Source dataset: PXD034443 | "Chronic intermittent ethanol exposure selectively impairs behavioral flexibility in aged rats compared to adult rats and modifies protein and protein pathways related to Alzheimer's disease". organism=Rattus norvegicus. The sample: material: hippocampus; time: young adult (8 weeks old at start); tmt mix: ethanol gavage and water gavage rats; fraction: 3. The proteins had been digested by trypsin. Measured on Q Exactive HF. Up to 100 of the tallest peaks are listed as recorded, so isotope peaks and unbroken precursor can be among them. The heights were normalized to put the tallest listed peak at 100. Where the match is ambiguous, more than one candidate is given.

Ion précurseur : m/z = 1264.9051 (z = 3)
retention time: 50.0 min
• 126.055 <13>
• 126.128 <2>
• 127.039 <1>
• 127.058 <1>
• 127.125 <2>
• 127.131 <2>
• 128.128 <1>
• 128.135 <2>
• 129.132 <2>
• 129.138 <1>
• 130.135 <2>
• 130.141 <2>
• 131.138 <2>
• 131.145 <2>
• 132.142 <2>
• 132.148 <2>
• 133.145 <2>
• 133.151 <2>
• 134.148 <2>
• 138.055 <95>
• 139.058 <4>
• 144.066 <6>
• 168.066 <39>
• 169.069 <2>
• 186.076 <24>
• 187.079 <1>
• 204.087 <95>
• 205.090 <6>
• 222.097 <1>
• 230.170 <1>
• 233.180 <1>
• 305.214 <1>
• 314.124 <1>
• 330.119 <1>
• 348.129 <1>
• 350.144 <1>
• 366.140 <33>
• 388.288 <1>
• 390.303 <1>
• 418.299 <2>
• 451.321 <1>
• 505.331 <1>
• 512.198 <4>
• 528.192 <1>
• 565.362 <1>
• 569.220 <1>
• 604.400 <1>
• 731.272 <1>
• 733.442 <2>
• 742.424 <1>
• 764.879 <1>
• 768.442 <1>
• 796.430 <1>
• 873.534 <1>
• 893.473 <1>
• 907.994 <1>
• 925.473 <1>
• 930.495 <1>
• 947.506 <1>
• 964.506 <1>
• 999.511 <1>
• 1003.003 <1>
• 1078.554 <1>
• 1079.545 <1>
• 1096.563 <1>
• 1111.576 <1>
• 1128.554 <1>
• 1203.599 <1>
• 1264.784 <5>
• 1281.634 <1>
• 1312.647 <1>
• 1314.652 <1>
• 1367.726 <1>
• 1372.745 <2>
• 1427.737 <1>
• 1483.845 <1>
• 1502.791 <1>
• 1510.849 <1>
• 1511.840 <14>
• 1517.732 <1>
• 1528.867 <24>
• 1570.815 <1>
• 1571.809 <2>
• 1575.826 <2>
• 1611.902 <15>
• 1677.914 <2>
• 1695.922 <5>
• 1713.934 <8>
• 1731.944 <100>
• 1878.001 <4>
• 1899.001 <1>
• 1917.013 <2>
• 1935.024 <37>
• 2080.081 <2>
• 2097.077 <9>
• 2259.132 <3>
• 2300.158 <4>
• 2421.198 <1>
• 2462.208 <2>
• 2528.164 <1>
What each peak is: y1 (451.321), b1 (418.299), b3 (604.400), b4 (733.442), b6 (964.506), HexNAc fragment (138.055), HexNAc fragment (144.066), HexNAc-2H2O (168.066), HexNAc-H2O (186.076), HexNAc (204.087), HexHexNAc (366.140), HexHexNAcFuc (512.198), Y0 (1528.867), Y1 (1731.944), Y1+Fuc (1878.001), Y2 (1935.024), Y3 (2097.077), Y4 (2259.132), cleaved tag (305.214), tag reporter (126.128), tag reporter (127.125), tag reporter (127.131), tag reporter (128.128), tag reporter (128.135), tag reporter (129.132), tag reporter (129.138), tag reporter (130.135), tag reporter (130.141), tag reporter (131.138), tag reporter (131.145), tag reporter (132.142), tag reporter (132.148), tag reporter (133.145), tag reporter (133.151), tag reporter (134.148), HexNAc fragment iso1 (139.058), HexNAc-2H2O iso1 (169.069), HexNAc-H2O iso1 (187.079), HexNAc iso1 (205.090)
Best candidate: (tmtpro)-LSVEC(cam)ANK(tmtpro) with an N-glycan of about 2264 Da, composition not settled
Match probability: 90%
Other candidates: none